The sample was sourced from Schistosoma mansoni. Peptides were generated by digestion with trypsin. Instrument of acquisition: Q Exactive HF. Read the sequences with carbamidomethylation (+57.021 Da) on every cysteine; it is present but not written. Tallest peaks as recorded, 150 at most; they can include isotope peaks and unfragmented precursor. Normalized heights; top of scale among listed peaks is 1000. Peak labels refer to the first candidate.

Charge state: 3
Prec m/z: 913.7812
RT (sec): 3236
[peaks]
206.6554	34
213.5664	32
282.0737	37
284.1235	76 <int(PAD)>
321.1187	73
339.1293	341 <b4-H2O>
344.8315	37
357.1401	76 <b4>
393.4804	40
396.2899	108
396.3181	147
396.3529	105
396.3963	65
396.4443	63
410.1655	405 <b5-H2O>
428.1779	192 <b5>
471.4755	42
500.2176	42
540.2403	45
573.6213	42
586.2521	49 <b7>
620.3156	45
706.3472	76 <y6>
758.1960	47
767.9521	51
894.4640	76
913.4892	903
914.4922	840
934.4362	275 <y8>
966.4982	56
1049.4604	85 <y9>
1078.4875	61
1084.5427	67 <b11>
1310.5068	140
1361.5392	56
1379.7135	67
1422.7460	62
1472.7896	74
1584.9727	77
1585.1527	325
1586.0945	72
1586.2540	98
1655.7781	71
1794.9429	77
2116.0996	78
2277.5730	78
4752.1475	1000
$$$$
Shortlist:
  [Gln->pyro-Glu]-QGSTAASTLQRPPADLLDNNSTQQSR [very likely, 90%]
Calculated mass: 2738.3220 Da | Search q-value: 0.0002 | Residues the ladder does not order: Q1-T4, A6-S7, T8-R11, P12-L17, S21-R26